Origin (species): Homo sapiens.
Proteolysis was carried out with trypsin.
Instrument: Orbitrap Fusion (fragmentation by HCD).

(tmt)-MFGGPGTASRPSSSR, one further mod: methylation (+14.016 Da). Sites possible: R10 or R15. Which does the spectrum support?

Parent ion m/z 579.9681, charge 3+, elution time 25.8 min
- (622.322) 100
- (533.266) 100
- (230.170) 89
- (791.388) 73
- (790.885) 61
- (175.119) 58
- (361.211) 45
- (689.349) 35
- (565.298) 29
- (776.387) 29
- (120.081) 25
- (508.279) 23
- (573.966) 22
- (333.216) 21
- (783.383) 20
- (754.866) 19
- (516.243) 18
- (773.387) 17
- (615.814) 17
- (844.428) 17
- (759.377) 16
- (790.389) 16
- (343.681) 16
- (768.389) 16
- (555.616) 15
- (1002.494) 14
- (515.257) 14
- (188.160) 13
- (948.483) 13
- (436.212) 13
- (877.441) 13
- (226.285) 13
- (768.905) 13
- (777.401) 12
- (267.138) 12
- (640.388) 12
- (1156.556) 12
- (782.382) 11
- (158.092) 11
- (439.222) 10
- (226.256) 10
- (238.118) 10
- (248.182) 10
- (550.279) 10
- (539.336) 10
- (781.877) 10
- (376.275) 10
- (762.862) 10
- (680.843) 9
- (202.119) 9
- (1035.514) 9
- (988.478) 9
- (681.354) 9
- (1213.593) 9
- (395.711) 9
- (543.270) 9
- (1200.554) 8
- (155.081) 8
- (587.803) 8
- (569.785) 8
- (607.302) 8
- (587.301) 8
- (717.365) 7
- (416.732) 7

Take y1 at 175.119, y4 at 436.212 and y5 at 533.266: this evidence fits R10 and not R15. The site is R10: (tmt)-MFGGPGTASR(me)PSSSR.

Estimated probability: 0.90
Ion assignments:
ion	m/z
Imm-F	120.081
int. GP	155.081
y1-NH3	158.092
y1	175.119
whole tag	230.170
y5++	267.138
a1	333.216
y6-NH3++	343.681
b1	361.211
y7++	395.711
y4	436.212
b2	508.279
y5-H2O	515.257
y5-NH3	516.243
y5	533.266
y11-NH3++	550.279
b3	565.298
precursor-H2O+++	573.966
y12++	587.301
y12++ 13C	587.803
y13-NH3++	607.302
y13++	615.814
b4	622.322
y14-NH3++	680.843
y14++	689.349
y7-NH3	773.387
b6	776.387
b14++	782.382
y8-NH3	844.428
b7	877.441
b8	948.483
y10-NH3	1002.494
b9	1035.514
y12-NH3	1156.556
y13-NH3	1213.593